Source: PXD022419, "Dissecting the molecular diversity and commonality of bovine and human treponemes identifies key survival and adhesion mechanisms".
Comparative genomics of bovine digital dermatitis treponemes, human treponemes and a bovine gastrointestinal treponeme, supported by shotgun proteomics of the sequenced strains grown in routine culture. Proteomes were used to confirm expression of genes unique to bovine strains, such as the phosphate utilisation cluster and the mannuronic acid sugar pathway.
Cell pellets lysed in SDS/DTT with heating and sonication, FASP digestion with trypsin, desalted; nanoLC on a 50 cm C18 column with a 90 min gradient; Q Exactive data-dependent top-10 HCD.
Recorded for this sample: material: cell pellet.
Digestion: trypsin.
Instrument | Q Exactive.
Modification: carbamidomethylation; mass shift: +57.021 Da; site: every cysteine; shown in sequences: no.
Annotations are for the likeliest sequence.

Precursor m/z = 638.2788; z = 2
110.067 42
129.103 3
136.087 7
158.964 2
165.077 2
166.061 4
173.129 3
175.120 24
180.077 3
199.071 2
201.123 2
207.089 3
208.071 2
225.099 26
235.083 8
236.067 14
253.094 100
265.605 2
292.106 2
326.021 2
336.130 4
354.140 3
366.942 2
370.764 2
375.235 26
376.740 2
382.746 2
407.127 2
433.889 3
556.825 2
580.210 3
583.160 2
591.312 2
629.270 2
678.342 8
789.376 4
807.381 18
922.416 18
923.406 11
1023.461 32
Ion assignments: {"internal TV-CO": 173.129, "y1": 175.120, "internal TV": 201.123, "a2": 225.099, "b2-H2O": 235.083, "b2": 253.094, "b3-H2O": 336.130, "b3": 354.140, "y3": 375.235, "y5": 591.312, "parent-H2O++": 629.270, "y6": 678.342, "y7-H2O": 789.376, "y7": 807.381, "y8": 922.416, "y9": 1023.461}
Likeliest peptide: DHTDESTDTVR
Est. probability: 0.99
Also possible: none close
Calculated mass: 1274.5375 Da | Mass error: +4.4 ppm | Explained intensity: 70% | Bonds covered: 7 of 10 | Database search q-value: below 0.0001 | Protein: BIG2 domain-containing protein (HMPREF9195_00010, A0AA87TFW0) | Residues: 432-442 | Measured neutral mass: 1274.543 Da